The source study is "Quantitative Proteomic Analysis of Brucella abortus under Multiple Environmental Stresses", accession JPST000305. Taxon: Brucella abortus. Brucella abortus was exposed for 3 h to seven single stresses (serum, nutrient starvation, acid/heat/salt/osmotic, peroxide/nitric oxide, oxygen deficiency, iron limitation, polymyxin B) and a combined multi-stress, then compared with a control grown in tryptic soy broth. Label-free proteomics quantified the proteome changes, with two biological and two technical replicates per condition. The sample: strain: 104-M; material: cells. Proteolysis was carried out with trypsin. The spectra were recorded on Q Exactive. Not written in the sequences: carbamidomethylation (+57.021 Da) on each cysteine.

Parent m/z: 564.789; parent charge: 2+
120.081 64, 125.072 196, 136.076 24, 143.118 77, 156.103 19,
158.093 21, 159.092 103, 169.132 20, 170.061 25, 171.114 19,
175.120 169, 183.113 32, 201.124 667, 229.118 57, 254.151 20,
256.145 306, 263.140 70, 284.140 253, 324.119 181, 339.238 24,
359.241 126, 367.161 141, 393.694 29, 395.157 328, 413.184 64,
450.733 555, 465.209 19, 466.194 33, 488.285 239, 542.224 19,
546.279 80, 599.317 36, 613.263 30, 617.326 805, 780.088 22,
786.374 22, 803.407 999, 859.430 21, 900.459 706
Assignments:
* 175.120 = y1
* 359.241 = y3
* 488.285 = y4
* 617.326 = y5
* 803.407 = y6
* 900.459 = y7
* 450.733 = y7++
* 229.118 = b2
* 158.093 = y1-NH3
* 599.317 = y5-H2O
* 786.374 = y6-NH3
* 393.694 = y6-NH3++
* 201.124 = a2
* 256.145 = internal PW-CO
* 284.140 = internal PW
* 413.184 = internal PWE
* 542.224 = internal PWEE
* 613.263 = internal PWEEA
* 159.092 = imm W
Putative peptide: DLPWEEAIR (confidence 99%)
Modified residues: none | Elemental formula: C51H77N13O16 | Theoretical neutral mass: 1127.5611 Da | Bonds covered: 6 of 8 | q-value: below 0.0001 | Taxon: Brucella abortus | Measured neutral mass: 1127.563 Da | Order taken from the database: D1-L2, A7-I8